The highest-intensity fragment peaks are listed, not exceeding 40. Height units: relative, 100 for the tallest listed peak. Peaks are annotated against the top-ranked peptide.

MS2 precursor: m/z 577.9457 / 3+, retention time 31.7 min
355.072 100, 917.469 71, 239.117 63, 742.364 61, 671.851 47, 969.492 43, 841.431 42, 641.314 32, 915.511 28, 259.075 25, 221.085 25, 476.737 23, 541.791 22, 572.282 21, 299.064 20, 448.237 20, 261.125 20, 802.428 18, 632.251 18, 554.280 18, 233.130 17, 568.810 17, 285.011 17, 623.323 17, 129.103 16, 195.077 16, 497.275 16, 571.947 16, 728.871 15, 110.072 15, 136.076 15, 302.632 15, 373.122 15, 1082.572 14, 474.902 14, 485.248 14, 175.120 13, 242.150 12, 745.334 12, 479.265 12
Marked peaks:
ion	m/z
y1	175.120
y4	554.280
y5	641.314
y6	742.364
y7	841.431
y8	969.492
y8^2	485.248
y9	1082.572
y9^2	541.791
y10^2	623.323
y11^2	671.851
y11^3	448.237
y12^2	728.871
y8-17^2	476.737
b2-17	259.075
b3-17	373.122
b5-18	632.251
b6-18	745.334
p-18^3	571.947
int. PY-28	233.130
int. IQ	242.150
int. PY	261.125
H immonium	110.072
Y immonium	136.076
p-18^3+i	572.282
Interpretation: QM(+15.99)NPYIQVTSHQNR
Estimated probability: 0.99
Mods: oxidation on M2
Calculated mass: 1730.8159 Da
Share of listed intensity explained: 56%
Backbone bonds with an ion: 10 of 13
Species: Mus musculus
Observed mass: 1730.815 Da
Order taken from the database: Q1-M2, H11-N13

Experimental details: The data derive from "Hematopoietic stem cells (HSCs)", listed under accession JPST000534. Organism(s): Mus musculus. The study separates dormant and active mouse hematopoietic stem cells using a G0 marker and examines how basal cytoplasmic calcium regulates dormancy. Proteomic runs of hematopoietic stem cells were acquired. Conditions of this sample: material: hematopoietic stem cells. Digest: trypsin. The measurements were made on Orbitrap Fusion Lumos.